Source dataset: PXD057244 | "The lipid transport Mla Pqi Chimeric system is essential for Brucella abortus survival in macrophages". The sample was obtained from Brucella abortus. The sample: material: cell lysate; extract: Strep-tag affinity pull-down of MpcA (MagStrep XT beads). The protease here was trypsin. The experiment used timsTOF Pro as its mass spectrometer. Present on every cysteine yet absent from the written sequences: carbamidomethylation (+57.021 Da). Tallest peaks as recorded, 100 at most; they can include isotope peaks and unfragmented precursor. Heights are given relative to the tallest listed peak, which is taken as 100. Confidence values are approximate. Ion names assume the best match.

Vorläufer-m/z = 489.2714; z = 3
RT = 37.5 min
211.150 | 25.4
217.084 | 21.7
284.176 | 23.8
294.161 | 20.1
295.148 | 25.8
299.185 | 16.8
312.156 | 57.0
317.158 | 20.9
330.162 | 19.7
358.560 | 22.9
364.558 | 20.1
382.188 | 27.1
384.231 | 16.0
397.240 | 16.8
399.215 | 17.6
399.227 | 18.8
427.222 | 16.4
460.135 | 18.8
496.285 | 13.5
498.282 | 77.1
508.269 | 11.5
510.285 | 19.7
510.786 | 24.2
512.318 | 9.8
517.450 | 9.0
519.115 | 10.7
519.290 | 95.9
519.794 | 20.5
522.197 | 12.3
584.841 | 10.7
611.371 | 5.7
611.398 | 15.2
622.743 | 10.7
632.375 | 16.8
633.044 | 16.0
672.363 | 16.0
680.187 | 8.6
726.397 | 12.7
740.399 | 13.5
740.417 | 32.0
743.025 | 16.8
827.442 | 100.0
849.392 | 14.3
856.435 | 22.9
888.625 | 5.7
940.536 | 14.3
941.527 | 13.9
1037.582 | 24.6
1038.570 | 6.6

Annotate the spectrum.
  827.442 y7
  519.290 y9^2
  498.282 y4
  312.156 b3-H2O
  382.188 y3-NH3
  295.148 y2-NH3
  1037.582 y9
  510.786 y9-NH3^2
  217.084 int DT
  519.794 y9^2 M+1
  330.162 b3
  510.285 y9-H2O^2
  399.215 y3
  427.222 int PLSE
  940.536 y8
  740.399 y6
  726.397 b7
  508.269 b5-H2O
  611.371 y5

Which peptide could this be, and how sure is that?
#1 IDTVPLSEIVSHR (confident, 99%)

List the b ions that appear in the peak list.
b3 and b7.

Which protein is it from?
Iron compound ABC transporter, periplasmic iron compound-binding protein, hypothetical (BruAb2_0530, Q578I6), residues 313 to 325.